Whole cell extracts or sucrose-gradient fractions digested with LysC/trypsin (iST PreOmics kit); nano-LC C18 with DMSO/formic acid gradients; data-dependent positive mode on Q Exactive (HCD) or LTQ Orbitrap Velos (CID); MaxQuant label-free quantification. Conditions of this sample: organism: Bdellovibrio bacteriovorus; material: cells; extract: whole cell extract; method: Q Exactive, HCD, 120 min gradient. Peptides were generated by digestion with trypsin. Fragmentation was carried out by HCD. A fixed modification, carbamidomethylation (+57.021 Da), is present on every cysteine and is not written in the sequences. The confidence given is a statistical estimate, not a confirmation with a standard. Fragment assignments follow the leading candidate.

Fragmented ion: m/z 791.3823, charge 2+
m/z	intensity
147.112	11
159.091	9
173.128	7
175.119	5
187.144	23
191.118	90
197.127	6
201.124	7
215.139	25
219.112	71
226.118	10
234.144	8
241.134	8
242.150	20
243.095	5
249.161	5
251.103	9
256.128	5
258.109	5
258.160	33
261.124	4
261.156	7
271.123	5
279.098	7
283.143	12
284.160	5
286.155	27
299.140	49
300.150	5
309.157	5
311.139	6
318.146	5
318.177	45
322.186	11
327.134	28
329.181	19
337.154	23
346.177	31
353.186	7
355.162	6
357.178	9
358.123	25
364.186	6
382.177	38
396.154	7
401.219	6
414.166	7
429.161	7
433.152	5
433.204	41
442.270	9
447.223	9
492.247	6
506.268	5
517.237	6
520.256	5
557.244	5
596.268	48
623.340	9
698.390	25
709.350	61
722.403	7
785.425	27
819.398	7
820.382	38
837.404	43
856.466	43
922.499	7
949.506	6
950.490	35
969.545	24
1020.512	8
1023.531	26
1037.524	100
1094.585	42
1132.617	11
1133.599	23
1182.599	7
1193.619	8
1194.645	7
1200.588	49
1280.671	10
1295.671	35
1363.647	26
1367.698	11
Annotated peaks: y1 (147.11) | y2 (261.16) | y3 (318.18) | y4 (433.20) | y5 (596.27) | y6 (709.35) | y7 (837.40) | y8 (950.49) | y9 (1037.52) | y10 (1200.59) | y11 (1363.65) | b2 (219.11) | b3 (382.18) | y6-H2O++ (346.18) | y7-H2O (819.40) | y7-NH3 (820.38) | a2 (191.12) | internal-SI-CO (173.13) | internal-SI (201.12) | internal-IQ (242.15) | internal-YS (251.10) | internal-YD (279.10) | internal-FY-CO (283.14) | internal-YY-CO (299.14) | internal-FY (311.14) | internal-YY (327.13) | internal-SIQ (329.18) | internal-YSI (364.19) | internal-YYS-H2O (396.15) | internal-YYS (414.17) | internal-YSIQ (492.25)
Top hit: AFYYSIQLYDGNK
Certainty: 0.99
Modified residues: none; Calculated monoisotopic mass: 1580.7511 Da; Intensity explained: 58%; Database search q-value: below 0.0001; From protein: Uncharacterized protein (Bd2680, Q6MJT8); Protein positions: 42-54; Protein's organism: Bdellovibrio bacteriovorus